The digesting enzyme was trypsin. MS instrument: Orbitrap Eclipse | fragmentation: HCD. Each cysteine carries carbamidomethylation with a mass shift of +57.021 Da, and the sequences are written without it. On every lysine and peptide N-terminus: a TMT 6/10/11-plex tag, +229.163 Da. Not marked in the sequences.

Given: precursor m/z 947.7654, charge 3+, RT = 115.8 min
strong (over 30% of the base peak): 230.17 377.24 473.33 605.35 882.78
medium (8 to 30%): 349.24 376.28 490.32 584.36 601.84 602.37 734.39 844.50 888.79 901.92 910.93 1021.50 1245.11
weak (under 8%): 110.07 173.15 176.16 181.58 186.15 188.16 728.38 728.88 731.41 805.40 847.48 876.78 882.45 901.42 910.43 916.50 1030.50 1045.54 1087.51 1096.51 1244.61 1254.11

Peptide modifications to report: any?
Yes, the peptide is modified: phosphorylation on S6 and phosphorylation on S11.

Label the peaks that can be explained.
376.28  y1+ +K
473.33  y2+ +P
602.37  y3+ +E
731.41  y4+ +E
844.50  y5+ +L
377.24  b1+ +F
490.32  b2+ +L
605.35  b3+ +D
734.39  b4+ +E
847.48  b5+ +I
584.36  y3-H2O+
916.50  b6-H3PO4+
1045.54  b7-H3PO4+
349.24  a1+
230.17  whole tag

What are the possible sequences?
FLDEIS(+79.97)EANRS(+79.97)ACDLEEPK
Conf.: 0.99

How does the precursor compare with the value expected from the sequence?
theoretical_mz=947.7655; error=-0.1 ppm.

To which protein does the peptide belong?
BSD-domain protein, putative (PF3D7_0914900, Q8I303), residues 551 to 569.